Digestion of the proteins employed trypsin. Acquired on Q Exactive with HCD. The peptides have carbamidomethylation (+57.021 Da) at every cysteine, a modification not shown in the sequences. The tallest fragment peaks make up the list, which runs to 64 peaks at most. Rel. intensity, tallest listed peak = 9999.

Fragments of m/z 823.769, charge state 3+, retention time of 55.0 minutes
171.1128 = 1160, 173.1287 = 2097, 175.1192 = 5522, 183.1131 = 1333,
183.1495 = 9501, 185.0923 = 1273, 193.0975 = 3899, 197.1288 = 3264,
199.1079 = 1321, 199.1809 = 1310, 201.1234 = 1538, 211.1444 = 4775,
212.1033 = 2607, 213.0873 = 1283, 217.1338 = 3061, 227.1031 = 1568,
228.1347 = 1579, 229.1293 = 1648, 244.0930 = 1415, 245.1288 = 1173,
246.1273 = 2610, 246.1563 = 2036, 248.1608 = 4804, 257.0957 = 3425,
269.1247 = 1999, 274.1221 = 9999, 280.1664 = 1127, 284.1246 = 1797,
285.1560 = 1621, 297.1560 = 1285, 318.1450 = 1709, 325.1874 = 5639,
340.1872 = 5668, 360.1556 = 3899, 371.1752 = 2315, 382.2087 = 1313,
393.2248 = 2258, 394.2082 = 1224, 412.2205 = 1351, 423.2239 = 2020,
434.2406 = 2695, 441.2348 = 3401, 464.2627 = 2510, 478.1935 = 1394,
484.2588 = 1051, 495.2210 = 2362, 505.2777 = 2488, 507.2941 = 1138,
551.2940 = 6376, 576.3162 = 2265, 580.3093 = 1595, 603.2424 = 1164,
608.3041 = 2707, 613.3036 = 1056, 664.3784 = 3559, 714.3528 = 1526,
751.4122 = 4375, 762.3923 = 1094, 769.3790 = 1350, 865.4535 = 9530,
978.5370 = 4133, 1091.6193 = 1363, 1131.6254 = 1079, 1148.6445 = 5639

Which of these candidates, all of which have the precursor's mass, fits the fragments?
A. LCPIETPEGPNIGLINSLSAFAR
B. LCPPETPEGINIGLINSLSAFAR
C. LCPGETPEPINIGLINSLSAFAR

Answer: A
Matched b and y ions by option: 16 for A, 13 for B and 13 for C.

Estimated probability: 99%
Annotation: 274.1221 [b2+]; 865.4535 [y8+]; 551.2940 [y5+]; 340.1872 [internal PIE]; 325.1874 [internal PNI]; 1148.6445 [y11+]; 175.1192 [y1+]; 751.4122 [y7+]; 978.5370 [y9+]; 664.3784 [y6+]; 441.2348 [internal PIET]; 608.3041 [internal PEGPNI]; 246.1273 [a2+]; 464.2627 [y4+]; 495.2210 [internal PEGPN]; 371.1752 [b3+]; 393.2248 [y3+]; 246.1563 [y2+]; 269.1247 [internal GPN]; 284.1246 [internal PEG]; 229.1293 [y2-NH3+]; 285.1560 [internal NIG]; 714.3528 [b6+]; 1091.6193 [y10+]; 382.2087 [internal GPNI]; 1131.6254 [y11-NH3+]; 613.3036 [b5+]; 484.2588 [b4+]
Likely co-fragmented peptide: GYPVQSIEDPFDQDDWAAWTK, 3+, precursor 823.38. Ions: 248.1608 [y2+]; 318.1450 [b3+]; 434.2406 [y3+]; 505.2777 [y4+]; 576.3162 [y5+]; 762.3923 [y6+]